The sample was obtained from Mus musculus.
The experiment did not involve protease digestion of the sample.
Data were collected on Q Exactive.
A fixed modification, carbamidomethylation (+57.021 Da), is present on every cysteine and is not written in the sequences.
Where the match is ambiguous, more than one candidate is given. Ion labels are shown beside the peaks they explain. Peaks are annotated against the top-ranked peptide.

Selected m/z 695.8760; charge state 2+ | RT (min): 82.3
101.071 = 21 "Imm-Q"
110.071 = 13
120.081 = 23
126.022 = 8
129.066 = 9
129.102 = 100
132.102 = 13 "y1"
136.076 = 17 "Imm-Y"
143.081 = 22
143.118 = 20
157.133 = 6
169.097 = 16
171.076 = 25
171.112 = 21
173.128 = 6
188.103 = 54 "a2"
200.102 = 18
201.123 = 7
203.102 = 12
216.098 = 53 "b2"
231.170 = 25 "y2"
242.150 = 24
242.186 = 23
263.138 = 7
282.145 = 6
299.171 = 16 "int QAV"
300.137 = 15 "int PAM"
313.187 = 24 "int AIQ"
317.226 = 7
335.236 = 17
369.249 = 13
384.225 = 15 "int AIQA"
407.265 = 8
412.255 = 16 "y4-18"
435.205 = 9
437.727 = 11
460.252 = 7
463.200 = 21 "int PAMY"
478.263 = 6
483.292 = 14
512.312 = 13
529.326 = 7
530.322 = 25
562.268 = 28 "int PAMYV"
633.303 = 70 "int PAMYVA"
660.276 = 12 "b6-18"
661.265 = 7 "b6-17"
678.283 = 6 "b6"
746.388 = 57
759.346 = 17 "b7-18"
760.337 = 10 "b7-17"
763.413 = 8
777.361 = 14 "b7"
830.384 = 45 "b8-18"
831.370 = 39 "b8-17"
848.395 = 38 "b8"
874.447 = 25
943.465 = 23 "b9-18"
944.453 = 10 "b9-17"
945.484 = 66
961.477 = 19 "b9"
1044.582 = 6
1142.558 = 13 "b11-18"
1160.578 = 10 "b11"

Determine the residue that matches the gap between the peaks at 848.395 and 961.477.
Gap 113.082: leucine or isoleucine (L/I), residue mass 113.084.

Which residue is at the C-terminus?
L/I, leucine or isoleucine.

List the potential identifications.
#1 NTPAMYVAIQAVL: high